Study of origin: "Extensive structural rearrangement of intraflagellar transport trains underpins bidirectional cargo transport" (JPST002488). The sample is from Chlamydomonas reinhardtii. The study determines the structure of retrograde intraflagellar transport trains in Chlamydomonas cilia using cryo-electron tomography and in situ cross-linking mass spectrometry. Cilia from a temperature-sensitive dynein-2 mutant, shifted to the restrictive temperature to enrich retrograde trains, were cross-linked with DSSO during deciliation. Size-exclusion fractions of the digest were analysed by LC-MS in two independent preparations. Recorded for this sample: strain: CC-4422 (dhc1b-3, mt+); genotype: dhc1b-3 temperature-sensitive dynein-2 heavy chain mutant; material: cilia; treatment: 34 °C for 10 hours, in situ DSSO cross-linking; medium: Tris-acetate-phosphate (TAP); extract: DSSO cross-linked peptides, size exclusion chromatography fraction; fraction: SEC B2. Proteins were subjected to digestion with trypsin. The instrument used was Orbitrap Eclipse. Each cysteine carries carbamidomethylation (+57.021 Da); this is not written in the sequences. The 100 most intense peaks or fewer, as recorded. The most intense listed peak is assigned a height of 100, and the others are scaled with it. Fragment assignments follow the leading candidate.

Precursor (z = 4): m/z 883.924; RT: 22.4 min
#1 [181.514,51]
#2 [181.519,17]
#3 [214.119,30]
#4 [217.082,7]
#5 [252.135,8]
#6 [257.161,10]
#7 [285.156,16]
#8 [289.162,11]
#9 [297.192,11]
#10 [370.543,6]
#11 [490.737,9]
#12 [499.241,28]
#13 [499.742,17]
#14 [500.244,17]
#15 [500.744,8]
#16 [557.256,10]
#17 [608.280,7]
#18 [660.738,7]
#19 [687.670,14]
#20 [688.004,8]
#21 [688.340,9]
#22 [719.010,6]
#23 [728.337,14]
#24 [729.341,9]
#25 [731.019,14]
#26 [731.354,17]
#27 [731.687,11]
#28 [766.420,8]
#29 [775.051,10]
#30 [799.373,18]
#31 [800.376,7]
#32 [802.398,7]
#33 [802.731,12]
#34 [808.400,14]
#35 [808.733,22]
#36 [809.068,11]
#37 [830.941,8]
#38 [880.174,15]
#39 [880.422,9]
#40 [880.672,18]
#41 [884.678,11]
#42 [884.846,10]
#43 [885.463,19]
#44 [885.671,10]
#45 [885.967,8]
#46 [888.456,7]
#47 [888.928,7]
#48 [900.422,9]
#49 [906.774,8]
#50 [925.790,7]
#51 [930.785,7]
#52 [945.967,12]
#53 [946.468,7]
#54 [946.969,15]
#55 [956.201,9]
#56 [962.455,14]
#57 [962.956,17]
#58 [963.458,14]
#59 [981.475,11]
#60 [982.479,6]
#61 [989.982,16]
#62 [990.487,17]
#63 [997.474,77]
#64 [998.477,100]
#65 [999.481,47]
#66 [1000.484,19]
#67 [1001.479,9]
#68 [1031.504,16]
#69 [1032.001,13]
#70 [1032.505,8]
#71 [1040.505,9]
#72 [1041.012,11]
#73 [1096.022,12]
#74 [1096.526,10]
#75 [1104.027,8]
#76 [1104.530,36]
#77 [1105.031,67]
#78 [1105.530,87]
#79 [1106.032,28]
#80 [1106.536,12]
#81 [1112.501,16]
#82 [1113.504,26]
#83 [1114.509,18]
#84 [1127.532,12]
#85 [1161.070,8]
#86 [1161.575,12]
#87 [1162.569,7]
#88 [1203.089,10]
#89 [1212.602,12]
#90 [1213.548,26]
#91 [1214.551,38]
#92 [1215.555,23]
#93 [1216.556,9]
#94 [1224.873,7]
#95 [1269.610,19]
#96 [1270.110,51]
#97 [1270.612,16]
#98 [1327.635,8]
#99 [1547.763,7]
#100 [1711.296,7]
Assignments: y2 (289.162) | y5 (728.337) | y6 (799.373) | y7 (900.422) | y8 (997.474) | y8^2+ (499.241) | y9 (1112.501) | y10 (1213.548) | b3 (214.119) | b4 (285.156) | b23^2+ (1104.027) | a4 (257.161) | internal PAK (297.192) | y8^2+ isotope (499.742) | y8^2+ 2nd isotope (500.244) | y8^2+ 3rd isotope (500.744) | y5 isotope (729.341) | y6 isotope (800.376) | y10 isotope (1214.551) | y10 2nd isotope (1215.555) | y10 3rd isotope (1216.556)
Interpretation: AAAAPAKPAKEADGPALEDDSTEITDPTAYFENR
Conf.: high
PTMs: none
Molecular formula: C152H234N40O57
Backbone bonds with an ion: 10 of 33
From protein: Lysine--tRNA ligase (CHLRE_03g160500v5, A8J7C8)
Location: 54-87
Taxon: Chlamydomonas reinhardtii
Measured neutral mass: 3531.667 Da
Residues whose order the peaks leave open: P5-E23, Y30-E32, N33-R34